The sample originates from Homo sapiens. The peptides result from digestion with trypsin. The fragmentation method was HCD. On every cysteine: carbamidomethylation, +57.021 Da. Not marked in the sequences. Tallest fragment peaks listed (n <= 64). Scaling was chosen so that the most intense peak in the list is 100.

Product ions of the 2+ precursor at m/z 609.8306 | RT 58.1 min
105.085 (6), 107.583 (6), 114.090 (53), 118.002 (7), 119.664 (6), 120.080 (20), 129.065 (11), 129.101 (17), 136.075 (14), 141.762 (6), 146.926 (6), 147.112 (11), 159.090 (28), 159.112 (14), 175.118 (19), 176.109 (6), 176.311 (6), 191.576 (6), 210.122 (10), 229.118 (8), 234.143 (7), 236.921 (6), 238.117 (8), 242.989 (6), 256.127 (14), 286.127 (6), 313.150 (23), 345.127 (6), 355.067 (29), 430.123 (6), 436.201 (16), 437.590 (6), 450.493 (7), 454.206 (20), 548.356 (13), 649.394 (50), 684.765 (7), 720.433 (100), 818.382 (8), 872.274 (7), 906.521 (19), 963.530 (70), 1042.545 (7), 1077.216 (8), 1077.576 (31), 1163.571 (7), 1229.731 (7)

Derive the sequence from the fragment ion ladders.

The precursor at m/z 609.8306 with charge 2+ has a neutral mass of 1217.647 Da.

y-ion series, C-terminus onward, starting at 19.018 (water plus a proton):
y1 175.118: +156.100 = R
y? 548.356: +373.238 = a gap (residues unknown)
y? 649.394: +101.038 = T
y? 720.433: +71.039 = A
y? 906.521: +186.088 = W
y? 963.530: +57.009 = G
y? 1077.576: +114.046 = N
Last y ion to whole peptide (MH+): 141.08 = V with the terminal +42.01

From a start of one proton (1.007), the b ions read from the N-terminal end:
b? 256.127: +255.120 = a gap (residues unknown)
b? 313.150: +57.023 = G

Partial sequence: [+42.0106]-VNGWAT{373.238}R.

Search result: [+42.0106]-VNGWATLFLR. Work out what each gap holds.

The gap of 373.238 is LFL, calculated 373.237.
The whole peptide comes to 1217.656 Da, against 1217.647 measured.

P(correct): 0.99
Annotated peaks: 175.118 -> y1+, 548.356 -> y4+, 649.394 -> y5+, 720.433 -> y6+, 906.521 -> y7+, 963.530 -> y8+, 1077.576 -> y9+, 256.127 -> b2+, 313.150 -> b3+, 238.117 -> b2-H2O+, 114.090 -> a1+, 120.080 -> immonium F, 159.090 -> immonium W